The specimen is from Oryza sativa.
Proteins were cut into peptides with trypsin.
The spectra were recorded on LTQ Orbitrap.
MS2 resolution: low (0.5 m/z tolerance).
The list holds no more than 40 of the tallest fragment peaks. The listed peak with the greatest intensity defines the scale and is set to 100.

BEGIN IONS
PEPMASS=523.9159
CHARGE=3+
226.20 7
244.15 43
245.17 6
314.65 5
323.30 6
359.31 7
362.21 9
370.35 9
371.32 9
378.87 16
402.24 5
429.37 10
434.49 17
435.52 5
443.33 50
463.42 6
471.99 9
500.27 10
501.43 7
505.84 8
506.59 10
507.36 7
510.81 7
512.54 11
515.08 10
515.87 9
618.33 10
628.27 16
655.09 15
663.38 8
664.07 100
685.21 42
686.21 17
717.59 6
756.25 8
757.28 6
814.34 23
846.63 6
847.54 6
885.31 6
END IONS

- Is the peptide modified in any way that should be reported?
  No, none to report.

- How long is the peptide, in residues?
  Residue count: 12.

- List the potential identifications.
  KELEQQEYYDPK (0.99)

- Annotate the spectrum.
  226.20 y2-18, 244.15 y2, 314.65 b5^2, 359.31 y3, 371.32 b3, 378.87 b6^2, 443.33 b7^2, 471.99 y7^2, 500.27 b4, 628.27 b5, 664.07 b10^2, 685.21 y5, 686.21 y5 iso1, 756.25 b6, 814.34 y6, 885.31 b7

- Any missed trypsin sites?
  n = 1; after K1.

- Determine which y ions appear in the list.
  y2, y3, y5, y6 and y7.

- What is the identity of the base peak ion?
  Peak at m/z 664.07, assigned b10^2: the first 10 residues (KELEQQEYYD), charge 2+.